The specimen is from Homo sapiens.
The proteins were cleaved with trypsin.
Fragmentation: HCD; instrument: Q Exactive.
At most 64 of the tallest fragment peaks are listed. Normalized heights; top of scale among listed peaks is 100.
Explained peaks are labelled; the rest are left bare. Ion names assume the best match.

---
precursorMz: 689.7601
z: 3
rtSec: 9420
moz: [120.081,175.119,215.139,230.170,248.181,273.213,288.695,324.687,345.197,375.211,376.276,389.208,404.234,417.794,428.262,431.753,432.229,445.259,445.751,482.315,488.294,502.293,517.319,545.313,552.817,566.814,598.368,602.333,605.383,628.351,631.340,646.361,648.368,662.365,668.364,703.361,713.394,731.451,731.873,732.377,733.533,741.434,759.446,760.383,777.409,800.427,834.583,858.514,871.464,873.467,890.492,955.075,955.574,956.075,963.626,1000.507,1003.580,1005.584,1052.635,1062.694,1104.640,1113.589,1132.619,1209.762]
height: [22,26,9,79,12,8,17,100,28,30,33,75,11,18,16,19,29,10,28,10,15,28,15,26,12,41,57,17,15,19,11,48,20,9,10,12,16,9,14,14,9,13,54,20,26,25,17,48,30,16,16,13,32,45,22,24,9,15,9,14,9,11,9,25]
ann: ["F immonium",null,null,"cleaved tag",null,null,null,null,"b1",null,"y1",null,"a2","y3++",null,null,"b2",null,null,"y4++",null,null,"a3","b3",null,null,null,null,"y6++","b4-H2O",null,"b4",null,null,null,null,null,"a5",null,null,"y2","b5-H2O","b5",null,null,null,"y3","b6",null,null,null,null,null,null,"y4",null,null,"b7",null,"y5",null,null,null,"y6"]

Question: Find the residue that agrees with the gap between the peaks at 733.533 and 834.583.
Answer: With a residue mass of 101.048, threonine (T) matches the gap of 101.050.

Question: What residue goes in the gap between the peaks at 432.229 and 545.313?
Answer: Measured gap 113.084 versus residue mass 113.084: a match to leucine or isoleucine (L/I).

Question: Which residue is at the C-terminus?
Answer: Lysine [K].

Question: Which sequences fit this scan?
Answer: [+229.1629]-DSLTLVFVETK[+229.1629]K[+229.1629]
Confidence in the match: very high, 99%
Could also be: n/a
Looks chimeric with: [+229.1629]-RFDEILEASDGIM[+15.9949]VAR/3 at m/z 689.70, with 175.119 (y1); 648.368 (b3); 662.365 (y6); 777.409 (b4); 890.492 (b5); 1003.580 (b6); 1132.619 (b7)